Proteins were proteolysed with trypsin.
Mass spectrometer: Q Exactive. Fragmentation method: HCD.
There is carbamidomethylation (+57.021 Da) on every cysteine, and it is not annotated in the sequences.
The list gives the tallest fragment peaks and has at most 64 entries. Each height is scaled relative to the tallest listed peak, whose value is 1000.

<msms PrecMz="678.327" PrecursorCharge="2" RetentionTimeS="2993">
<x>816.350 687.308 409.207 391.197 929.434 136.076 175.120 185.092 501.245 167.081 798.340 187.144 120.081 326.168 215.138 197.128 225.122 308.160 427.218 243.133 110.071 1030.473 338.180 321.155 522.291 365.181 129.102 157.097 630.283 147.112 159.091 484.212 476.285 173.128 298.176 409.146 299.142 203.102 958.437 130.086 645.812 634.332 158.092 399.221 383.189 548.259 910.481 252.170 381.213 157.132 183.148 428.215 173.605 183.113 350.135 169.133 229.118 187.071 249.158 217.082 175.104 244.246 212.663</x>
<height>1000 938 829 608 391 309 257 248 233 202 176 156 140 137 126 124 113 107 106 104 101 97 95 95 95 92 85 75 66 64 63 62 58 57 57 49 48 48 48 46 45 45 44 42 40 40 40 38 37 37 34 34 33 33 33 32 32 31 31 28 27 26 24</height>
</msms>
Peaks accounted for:
y1 +R	175.12
y2 +Y	338.18
y3 +Y	501.25
y4 +E	630.28
y5 +G	687.31
y6 +E	816.35
y7 +L	929.43
y8 +T	1030.47
b2 +[Gln->pyro-Glu]-QL	225.12
b3 +T	326.17
b4 +T	427.22
y1-NH3	158.09
y2-NH3	321.16
y3-NH3	484.21
y6-H2O	798.34
b3-H2O	308.16
b4-H2O	409.21
b5-H2O	522.29
a2	197.13
a3	298.18
a4	399.22
internal TT-H2O	185.09
internal EG	187.07
internal LT-CO	187.14
internal TT	203.10
internal LT	215.14
internal LE	243.13
internal GEY	350.14
imm Y	136.08
Interpretation: [Gln->pyro-Glu]-QLTTLEGEYYR (99%)
Modified residues: cyclisation to pyroglutamate on the N-terminus | Formula: C61H90N14O21 | Calculated mass: 1354.6405 Da | Matched intensity: 72% | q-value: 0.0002 | Precursor neutral mass: 1354.639 Da